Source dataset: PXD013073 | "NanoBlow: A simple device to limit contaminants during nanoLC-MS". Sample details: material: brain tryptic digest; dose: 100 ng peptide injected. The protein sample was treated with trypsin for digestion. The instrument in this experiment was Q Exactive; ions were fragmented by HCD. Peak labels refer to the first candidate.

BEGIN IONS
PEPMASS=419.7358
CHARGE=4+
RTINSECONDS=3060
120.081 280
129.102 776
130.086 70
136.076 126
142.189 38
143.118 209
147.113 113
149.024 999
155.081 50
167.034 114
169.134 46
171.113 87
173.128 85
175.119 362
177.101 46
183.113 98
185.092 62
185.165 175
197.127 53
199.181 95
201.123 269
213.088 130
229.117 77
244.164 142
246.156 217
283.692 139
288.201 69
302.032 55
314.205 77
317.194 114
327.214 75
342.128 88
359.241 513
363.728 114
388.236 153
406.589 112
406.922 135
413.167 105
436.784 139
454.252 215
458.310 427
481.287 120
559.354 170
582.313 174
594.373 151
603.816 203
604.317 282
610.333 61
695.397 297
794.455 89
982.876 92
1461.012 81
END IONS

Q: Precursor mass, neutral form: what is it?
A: It is 1674.914 Da, since (m/z − 1.00728) × 4 gives that value.

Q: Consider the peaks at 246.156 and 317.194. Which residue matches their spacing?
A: A difference of 71.038 is observed; it matches alanine (A), residue mass 71.037.

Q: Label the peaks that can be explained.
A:
175.119	y1 +R
246.156	y2 +A
317.194	y3 +A
454.252	y4 +H
582.313	y5 +Q
695.397	y6 +L
794.455	y7 +V
603.816	y11++
229.117	b2 +LD
201.123	a2
314.205	a3
342.128	int. PDE
413.167	int. PDEA
604.317	y11++ M+1

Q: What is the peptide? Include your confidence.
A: LDIKPDEAVLQHAAR
Estimated probability: 99%
Probably mixed in: GIRPGLTTVLAR, charge 3, m/z 418.60; its peaks: b2 171.113, b3 327.214, y3 359.241, y4 458.310, b5 481.287, y5 559.354, b6 594.373